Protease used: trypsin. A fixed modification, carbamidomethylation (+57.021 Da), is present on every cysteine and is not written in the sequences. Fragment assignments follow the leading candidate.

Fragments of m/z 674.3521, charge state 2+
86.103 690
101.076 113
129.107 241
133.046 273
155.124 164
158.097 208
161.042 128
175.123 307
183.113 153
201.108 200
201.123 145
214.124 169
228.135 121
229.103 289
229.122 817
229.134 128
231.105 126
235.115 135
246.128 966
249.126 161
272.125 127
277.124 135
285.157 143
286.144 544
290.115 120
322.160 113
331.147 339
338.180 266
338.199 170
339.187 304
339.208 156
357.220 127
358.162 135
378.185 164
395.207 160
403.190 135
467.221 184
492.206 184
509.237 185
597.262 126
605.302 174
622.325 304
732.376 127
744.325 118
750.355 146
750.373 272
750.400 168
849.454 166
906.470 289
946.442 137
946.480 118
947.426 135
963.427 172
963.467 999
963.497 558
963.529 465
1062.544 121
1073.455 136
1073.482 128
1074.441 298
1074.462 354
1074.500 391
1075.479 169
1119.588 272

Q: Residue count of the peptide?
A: Its length is 13 residues.

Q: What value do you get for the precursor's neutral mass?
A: Taking the proton mass 1.00728 off the m/z and then multiplying by 2 gives 1346.690 Da.

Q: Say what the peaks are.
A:
158.10 y1-NH3
175.12 y1
201.12 a2
229.12 b2
272.13 internal DGV
285.16 internal GVQ
286.14 b3
338.18 y2
378.19 y3-NH3
395.21 y3
492.21 y4-NH3
509.24 y4
605.30 y5-NH3
622.33 y5
750.40 y6
849.45 y7
906.47 y8
946.48 y9-NH3
963.50 y9
1062.54 y10
1119.59 y11

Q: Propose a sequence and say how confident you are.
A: IDGVGGVQLNGYR
Estimated probability: 99%

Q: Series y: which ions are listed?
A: y1, y2, y3, y4, y5, y6, y7, y8, y9, y10 and y11.